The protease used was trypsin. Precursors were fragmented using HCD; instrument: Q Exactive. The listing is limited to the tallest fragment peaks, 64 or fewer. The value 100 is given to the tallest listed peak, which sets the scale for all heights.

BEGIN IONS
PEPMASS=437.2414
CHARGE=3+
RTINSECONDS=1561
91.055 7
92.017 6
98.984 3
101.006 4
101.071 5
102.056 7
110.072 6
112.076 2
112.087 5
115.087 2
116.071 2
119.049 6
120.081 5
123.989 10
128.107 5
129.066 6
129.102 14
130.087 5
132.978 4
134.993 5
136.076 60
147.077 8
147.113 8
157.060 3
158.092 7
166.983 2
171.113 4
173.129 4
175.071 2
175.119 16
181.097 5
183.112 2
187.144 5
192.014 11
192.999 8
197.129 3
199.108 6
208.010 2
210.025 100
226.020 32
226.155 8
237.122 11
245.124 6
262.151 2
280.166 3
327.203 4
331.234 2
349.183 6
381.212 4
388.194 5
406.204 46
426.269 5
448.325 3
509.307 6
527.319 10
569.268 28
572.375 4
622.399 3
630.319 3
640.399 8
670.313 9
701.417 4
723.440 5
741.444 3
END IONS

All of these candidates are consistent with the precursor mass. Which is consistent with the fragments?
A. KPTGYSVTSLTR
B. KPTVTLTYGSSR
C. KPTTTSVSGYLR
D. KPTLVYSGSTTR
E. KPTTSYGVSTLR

B, that is, KPTVTLTYGSSR.

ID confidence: confident, 99%
Assigned peaks:
y1 +R: 175.119
y2 +S: 262.151
y3 +S: 349.183
y4 +G: 406.204
y5 +Y: 569.268
y6 +T: 670.313
b2 +KP: 226.155
b3 +T: 327.203
b4 +V: 426.269
b5 +T: 527.319
b6 +L: 640.399
b7 +T: 741.444
y1-NH3: 158.092
y2-NH3: 245.124
y4-H2O: 388.194
b5-H2O: 509.307
b7-H2O: 723.440
SS-CO internal: 147.077
SS-H2O internal: 157.060
PT-CO internal: 171.113
SS internal: 175.071
PT-H2O internal: 181.097
PT internal: 199.108
immonium R-NH3: 112.087
immonium Y: 136.076